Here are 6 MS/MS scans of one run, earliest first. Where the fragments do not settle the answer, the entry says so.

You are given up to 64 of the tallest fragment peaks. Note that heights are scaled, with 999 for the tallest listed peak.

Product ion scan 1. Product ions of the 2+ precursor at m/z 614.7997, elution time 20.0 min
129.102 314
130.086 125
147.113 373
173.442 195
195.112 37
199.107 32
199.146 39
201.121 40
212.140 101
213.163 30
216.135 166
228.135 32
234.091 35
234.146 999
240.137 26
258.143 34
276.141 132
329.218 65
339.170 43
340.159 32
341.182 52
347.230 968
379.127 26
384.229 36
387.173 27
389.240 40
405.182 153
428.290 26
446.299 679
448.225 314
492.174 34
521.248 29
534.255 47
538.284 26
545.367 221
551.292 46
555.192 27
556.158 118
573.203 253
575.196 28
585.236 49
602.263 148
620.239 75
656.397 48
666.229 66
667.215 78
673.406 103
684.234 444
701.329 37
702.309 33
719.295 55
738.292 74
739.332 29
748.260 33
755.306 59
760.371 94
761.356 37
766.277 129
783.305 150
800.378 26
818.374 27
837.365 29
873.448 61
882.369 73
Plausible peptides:
- KM[Oxidation]EC[Trioxidation]QVVLSK (confidence 90%)
Formula: C49H89N13O19S2
Matched intensity: 71%
Cleavages seen: 7 of 9
Stretches of unproven order: K1-M2, C4-Q5
Annotated peaks:
129.102 314 y(1)-H2O
130.086 125 y(1)-NH3
147.113 373 y(1)
173.442 195 none
195.112 37 none
199.107 32 none
199.146 39 VV internal
201.121 40 none
212.140 101 b(2)-CH4SO
213.163 30 VL internal
216.135 166 y(2)-H2O
228.135 32 QV internal
234.091 35 none
234.146 999 y(2)
240.137 26 none
258.143 34 none
276.141 132 b(2)
329.218 65 y(3)-H2O
339.170 43 none
340.159 32 none
341.182 52 b(3)-CH4SO
347.230 968 y(3)
379.127 26 C[Trioxidation]QV internal
384.229 36 none
387.173 27 b(3)-H2O
389.240 40 none
405.182 153 b(3)
428.290 26 y(4)-H2O
446.299 679 y(4)
448.225 314 none
492.174 34 none
521.248 29 none
534.255 47 none
538.284 26 none
545.367 221 y(5)
551.292 46 none
555.192 27 none
556.158 118 none
573.203 253 none
575.196 28 none
585.236 49 none
602.263 148 none
620.239 75 b(5)-CH4SO
656.397 48 y(6)-NH3
666.229 66 b(5)-H2O
667.215 78 b(5)-NH3
673.406 103 none
684.234 444 b(5)
701.329 37 none
702.309 33 none
719.295 55 none
738.292 74 none
739.332 29 none
748.260 33 none
755.306 59 a(6)
760.371 94 none
761.356 37 none
766.277 129 b(6)-NH3
783.305 150 b(6)
800.378 26 none
818.374 27 b(7)-CH4SO
837.365 29 none
873.448 61 none
882.369 73 b(7)

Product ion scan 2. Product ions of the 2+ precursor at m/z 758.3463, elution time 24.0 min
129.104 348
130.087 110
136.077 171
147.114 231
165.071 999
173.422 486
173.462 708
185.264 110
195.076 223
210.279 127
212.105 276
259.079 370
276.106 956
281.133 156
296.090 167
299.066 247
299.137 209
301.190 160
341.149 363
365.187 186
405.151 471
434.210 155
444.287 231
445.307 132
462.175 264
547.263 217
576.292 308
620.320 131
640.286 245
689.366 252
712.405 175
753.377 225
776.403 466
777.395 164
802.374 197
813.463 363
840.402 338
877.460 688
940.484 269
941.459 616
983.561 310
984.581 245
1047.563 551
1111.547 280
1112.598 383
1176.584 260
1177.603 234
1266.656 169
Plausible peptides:
- M[Oxidation]QEGLTSLM[Dioxidation]QMAK (confidence 45%)
- M[Oxidation]QEGLTSLMQM[Dioxidation]AK (confidence 45%)
Localization is not certain.
Annotated peaks, assuming the first:
129.104 348 y(1)-H2O
130.087 110 y(1)-NH3
136.077 171 none
147.114 231 y(1)
165.071 999 none
173.422 486 none
173.462 708 none
185.264 110 none
195.076 223 none
210.279 127 none
212.105 276 b(2)-CH4SO
259.079 370 b(2)-NH3
276.106 956 b(2)
281.133 156 none
296.090 167 none
299.066 247 none
299.137 209 none
301.190 160 none
341.149 363 b(3)-CH4SO
365.187 186 none
405.151 471 b(3)
434.210 155 none
444.287 231 none
445.307 132 none
462.175 264 b(4)
547.263 217 none
576.292 308 none
620.320 131 none
640.286 245 y(5)
689.366 252 none
712.405 175 none
753.377 225 y(6)
776.403 466 none
777.395 164 none
802.374 197 none
813.463 363 none
840.402 338 y(7)
877.460 688 none
940.484 269 none
941.459 616 y(8)
983.561 310 none
984.581 245 none
1047.563 551 none
1111.547 280 y(10)
1112.598 383 none
1176.584 260 none
1177.603 234 none
1266.656 169 none

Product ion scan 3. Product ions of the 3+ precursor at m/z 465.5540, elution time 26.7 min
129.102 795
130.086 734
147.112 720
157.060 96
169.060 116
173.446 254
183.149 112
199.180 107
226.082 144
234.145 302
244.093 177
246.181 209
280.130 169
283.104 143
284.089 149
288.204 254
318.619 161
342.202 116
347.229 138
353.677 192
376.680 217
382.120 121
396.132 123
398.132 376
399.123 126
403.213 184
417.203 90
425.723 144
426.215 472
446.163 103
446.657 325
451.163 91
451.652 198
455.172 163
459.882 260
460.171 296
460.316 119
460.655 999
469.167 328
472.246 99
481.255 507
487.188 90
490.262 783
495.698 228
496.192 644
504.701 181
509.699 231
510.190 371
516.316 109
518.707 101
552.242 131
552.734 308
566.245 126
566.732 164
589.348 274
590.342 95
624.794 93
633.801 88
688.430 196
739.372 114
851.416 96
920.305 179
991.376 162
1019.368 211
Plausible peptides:
- QGDDPIGSEVIVK with a calcium ion in place of two protons (+37.947 Da) (unlocalised) (confidence 40%)
Annotated peaks:
129.102 795 y(1)-H2O
130.086 734 y(1)-NH3
147.112 720 y(1)
157.060 96 none
169.060 116 b(2)-NH3
173.446 254 none
183.149 112 none
199.180 107 none
226.082 144 none
234.145 302 none
244.093 177 none
246.181 209 y(2)
280.130 169 none
283.104 143 b(3)-H2O
284.089 149 b(3)-NH3
288.204 254 none
318.619 161 none
342.202 116 none
347.229 138 none
353.677 192 none
376.680 217 y(7)-NH3++
382.120 121 none
396.132 123 none
398.132 376 b(4)-H2O
399.123 126 none
403.213 184 none
417.203 90 none
425.723 144 none
426.215 472 none
446.163 103 none
446.657 325 none
451.163 91 none
451.652 198 none
455.172 163 none
459.882 260 parent-NH3+++
460.171 296 none
460.316 119 none
460.655 999 none
469.167 328 none
472.246 99 none
481.255 507 y(9)-H2O++
487.188 90 none
490.262 783 y(9)++
495.698 228 none
496.192 644 none
504.701 181 none
509.699 231 none
510.190 371 none
516.316 109 none
518.707 101 none
552.242 131 none
552.734 308 none
566.245 126 none
566.732 164 none
589.348 274 none
590.342 95 none
624.794 93 y(12)-H2O++
633.801 88 y(12)++
688.430 196 none
739.372 114 none
851.416 96 none
920.305 179 b(9)-NH3
991.376 162 none
1019.368 211 b(10)-NH3

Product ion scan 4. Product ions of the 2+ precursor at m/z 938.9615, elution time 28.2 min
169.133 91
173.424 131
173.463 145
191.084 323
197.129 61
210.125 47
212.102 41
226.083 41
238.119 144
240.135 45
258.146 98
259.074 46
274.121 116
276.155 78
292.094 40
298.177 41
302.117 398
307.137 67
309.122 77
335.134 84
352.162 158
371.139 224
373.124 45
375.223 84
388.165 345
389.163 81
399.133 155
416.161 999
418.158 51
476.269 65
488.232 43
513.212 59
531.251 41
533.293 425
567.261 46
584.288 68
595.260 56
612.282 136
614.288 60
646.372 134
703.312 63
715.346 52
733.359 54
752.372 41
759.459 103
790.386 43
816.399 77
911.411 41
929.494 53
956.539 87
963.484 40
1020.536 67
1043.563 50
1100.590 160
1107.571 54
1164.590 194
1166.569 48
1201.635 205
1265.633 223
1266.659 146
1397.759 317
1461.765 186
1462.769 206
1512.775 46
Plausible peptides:
- [Acetyl]-MQNPVTGSGGM[Oxidation]LIGTVEK (confidence 85%)
Formula: C78H133N21O28S2
Matched intensity: 66%
Cleavages seen: 13 of 17
Stretches of unproven order: M1-Q2, G9-M11, E17-K18
Annotated peaks:
169.133 91 PV-CO internal
173.424 131 none
173.463 145 none
191.084 323 none
197.129 61 PV internal
210.125 47 none
212.102 41 NP internal
226.083 41 none
238.119 144 none
240.135 45 none
258.146 98 y(2)-H2O
259.074 46 none
274.121 116 a(2)
276.155 78 y(2)
292.094 40 none
298.177 41 PVT internal
302.117 398 b(2)
307.137 67 none
309.122 77 none
335.134 84 none
352.162 158 none
371.139 224 none
373.124 45 none
375.223 84 y(3)
388.165 345 a(3)
389.163 81 none
399.133 155 b(3)-NH3
416.161 999 b(3)
418.158 51 none
476.269 65 y(4)
488.232 43 none
513.212 59 b(4)
531.251 41 none
533.293 425 y(5)
567.261 46 none
584.288 68 a(5)
595.260 56 b(5)-NH3
612.282 136 b(5)
614.288 60 none
646.372 134 y(6)
703.312 63 none
715.346 52 none
733.359 54 none
752.372 41 none
759.459 103 y(7)
790.386 43 none
816.399 77 none
911.411 41 none
929.494 53 none
956.539 87 y(10)-CH4SO
963.484 40 none
1020.536 67 y(10)
1043.563 50 none
1100.590 160 y(12)-CH4SO
1107.571 54 y(11)
1164.590 194 y(12)
1166.569 48 none
1201.635 205 y(13)-CH4SO
1265.633 223 y(13)
1266.659 146 none
1397.759 317 y(15)-CH4SO
1461.765 186 y(15)
1462.769 206 y(15) isotope
1512.775 46 none

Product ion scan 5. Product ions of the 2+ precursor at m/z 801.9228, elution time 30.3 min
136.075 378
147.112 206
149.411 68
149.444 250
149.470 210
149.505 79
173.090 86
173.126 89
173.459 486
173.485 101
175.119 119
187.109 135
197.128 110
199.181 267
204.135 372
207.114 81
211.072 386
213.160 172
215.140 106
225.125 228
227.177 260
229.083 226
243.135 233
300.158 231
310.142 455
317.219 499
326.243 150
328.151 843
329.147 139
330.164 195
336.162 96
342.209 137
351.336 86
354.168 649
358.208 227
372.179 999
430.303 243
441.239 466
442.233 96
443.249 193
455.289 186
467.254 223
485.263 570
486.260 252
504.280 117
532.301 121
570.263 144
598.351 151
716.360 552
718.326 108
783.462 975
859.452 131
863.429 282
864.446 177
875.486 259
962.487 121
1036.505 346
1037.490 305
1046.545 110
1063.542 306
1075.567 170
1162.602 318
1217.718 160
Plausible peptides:
- [Delta:H(2)C(2)]-DSVIVTVFPDDNKK (confidence 85%)
Matched intensity: 27%
Cleavages seen: 9 of 13
Stretches of unproven order: D1-S2, P9-D10, D11-K13
Annotated peaks:
136.075 378 none
147.112 206 y(1)
149.411 68 none
149.444 250 none
149.470 210 none
149.505 79 none
173.090 86 none
173.126 89 none
173.459 486 none
173.485 101 none
175.119 119 none
187.109 135 none
197.128 110 none
199.181 267 none
204.135 372 none
207.114 81 none
211.072 386 b(2)-H2O
213.160 172 none
215.140 106 none
225.125 228 none
227.177 260 none
229.083 226 b(2)
243.135 233 none
300.158 231 a(3)
310.142 455 b(3)-H2O
317.219 499 none
326.243 150 none
328.151 843 b(3)
329.147 139 none
330.164 195 none
336.162 96 none
342.209 137 none
351.336 86 none
354.168 649 none
358.208 227 none
372.179 999 none
430.303 243 none
441.239 466 b(4)
442.233 96 none
443.249 193 none
455.289 186 none
467.254 223 none
485.263 570 none
486.260 252 none
504.280 117 y(4)
532.301 121 none
570.263 144 none
598.351 151 none
716.360 552 y(6)
718.326 108 none
783.462 975 none
859.452 131 none
863.429 282 y(7)
864.446 177 none
875.486 259 none
962.487 121 y(8)
1036.505 346 none
1037.490 305 none
1046.545 110 none
1063.542 306 y(9)
1075.567 170 none
1162.602 318 y(10)
1217.718 160 none

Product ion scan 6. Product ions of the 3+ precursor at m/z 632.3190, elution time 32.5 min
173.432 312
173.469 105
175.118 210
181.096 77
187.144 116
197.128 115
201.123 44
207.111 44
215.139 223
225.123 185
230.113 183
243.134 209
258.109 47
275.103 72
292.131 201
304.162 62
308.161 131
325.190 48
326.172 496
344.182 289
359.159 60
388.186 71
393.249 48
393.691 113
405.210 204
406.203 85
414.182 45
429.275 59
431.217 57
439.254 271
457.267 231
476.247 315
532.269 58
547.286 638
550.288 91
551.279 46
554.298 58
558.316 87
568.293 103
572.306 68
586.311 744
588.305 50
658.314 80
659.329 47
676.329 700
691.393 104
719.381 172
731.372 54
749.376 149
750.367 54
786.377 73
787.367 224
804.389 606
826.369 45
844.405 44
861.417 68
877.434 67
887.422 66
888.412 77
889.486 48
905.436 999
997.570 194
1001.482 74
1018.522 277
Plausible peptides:
- [Acetyl]-LSTLEYQITQEAATER (confidence 90%)
Formula: C81H131N21O31
Matched intensity: 77%
Cleavages seen: 14 of 15
Stretches of unproven order: L1-S2
Annotated peaks:
173.432 312 none
173.469 105 none
175.118 210 y(1)
181.096 77 none
187.144 116 none
197.128 115 none
201.123 44 none
207.111 44 none
215.139 223 a(2)
225.123 185 b(2)-H2O
230.113 183 y(4)-NH3++
243.134 209 b(2)
258.109 47 QE internal
275.103 72 none
292.131 201 YQ internal
304.162 62 y(2)
308.161 131 none
325.190 48 none
326.172 496 b(3)-H2O
344.182 289 b(3)
359.159 60 TQE internal
388.186 71 y(3)-NH3
393.249 48 none
393.691 113 y(7)-H2O++
405.210 204 y(3)
406.203 85 none
414.182 45 none
429.275 59 a(4)
431.217 57 STLE internal
439.254 271 b(4)-H2O
457.267 231 b(4)
476.247 315 y(4)
532.269 58 none
547.286 638 y(5)
550.288 91 none
551.279 46 none
554.298 58 none
558.316 87 a(5)
568.293 103 none
572.306 68 none
586.311 744 b(5)
588.305 50 none
658.314 80 y(6)-H2O
659.329 47 none
676.329 700 y(6)
691.393 104 none
719.381 172 none
731.372 54 none
749.376 149 b(6)
750.367 54 none
786.377 73 y(7)-H2O
787.367 224 y(7)-NH3
804.389 606 y(7)
826.369 45 none
844.405 44 none
861.417 68 y(15)-H2O++
877.434 67 b(7)
887.422 66 y(8)-H2O
888.412 77 y(8)-NH3
889.486 48 none
905.436 999 y(8)
997.570 194 none
1001.482 74 none
1018.522 277 y(9)

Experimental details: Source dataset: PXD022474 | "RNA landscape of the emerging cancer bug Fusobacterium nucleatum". This one is from Fusobacterium nucleatum subsp. nucleatum ATCC 23726. Conditions of this sample: strain: ATCC 23726. Digestion of the proteins employed trypsin. Precursors were fragmented using HCD; instrument: Orbitrap Fusion.